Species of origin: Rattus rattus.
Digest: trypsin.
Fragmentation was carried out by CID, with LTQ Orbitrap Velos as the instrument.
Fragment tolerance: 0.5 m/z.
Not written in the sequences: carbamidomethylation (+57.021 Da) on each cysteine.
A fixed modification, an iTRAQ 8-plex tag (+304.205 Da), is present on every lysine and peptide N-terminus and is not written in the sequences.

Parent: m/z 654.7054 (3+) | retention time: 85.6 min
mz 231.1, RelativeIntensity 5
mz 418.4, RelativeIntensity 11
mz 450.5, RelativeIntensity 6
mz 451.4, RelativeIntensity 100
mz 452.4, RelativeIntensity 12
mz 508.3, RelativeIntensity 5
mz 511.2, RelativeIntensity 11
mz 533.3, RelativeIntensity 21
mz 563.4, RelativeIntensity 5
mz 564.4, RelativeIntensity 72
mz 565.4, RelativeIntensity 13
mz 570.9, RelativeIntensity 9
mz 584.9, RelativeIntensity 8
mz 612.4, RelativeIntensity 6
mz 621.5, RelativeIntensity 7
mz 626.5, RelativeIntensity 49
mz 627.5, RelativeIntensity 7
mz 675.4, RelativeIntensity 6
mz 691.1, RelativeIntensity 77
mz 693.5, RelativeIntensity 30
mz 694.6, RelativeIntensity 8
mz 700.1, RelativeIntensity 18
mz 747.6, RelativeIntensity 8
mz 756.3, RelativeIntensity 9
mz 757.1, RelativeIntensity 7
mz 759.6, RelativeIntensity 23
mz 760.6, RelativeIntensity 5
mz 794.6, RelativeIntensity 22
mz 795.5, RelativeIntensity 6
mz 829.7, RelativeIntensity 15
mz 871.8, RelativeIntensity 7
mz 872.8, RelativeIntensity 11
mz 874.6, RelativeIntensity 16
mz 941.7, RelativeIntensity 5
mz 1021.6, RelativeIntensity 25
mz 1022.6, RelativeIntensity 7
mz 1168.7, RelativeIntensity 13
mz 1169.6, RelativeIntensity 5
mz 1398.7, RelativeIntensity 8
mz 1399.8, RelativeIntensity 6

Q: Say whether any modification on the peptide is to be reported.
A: Yes. The peptide carries the following: oxidation on M6.

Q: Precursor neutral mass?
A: 1961.094 Da, from (m/z − 1.00728) × 3.

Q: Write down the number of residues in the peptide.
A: Residues: 11.

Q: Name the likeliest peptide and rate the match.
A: LDILDM(+15.99)FTEIK, near certain, 99%

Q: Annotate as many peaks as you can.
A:
418.4  b1
451.4  y1
452.4  y1 M+1
511.2  b6^2+
533.3  b2
564.4  y2
565.4  y2 M+1
584.9  b7^2+
626.5  b8-H2O^2+
675.4  y3-H2O
691.1  b9-H2O^2+
693.5  y3
694.6  y3 M+1
700.1  b9^2+
747.6  b10-H2O^2+
756.3  b10^2+
759.6  b4
760.6  b4 M+1
794.6  y4
795.5  y4 M+1
874.6  b5
941.7  y5
1021.6  b6
1022.6  b6 M+1
1168.7  b7
1169.6  b7 M+1
1398.7  b9
1399.8  b9 M+1

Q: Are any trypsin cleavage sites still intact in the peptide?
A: Zero missed sites.

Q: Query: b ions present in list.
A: b1, b2, b4, b5, b6, b7, b9 and b10.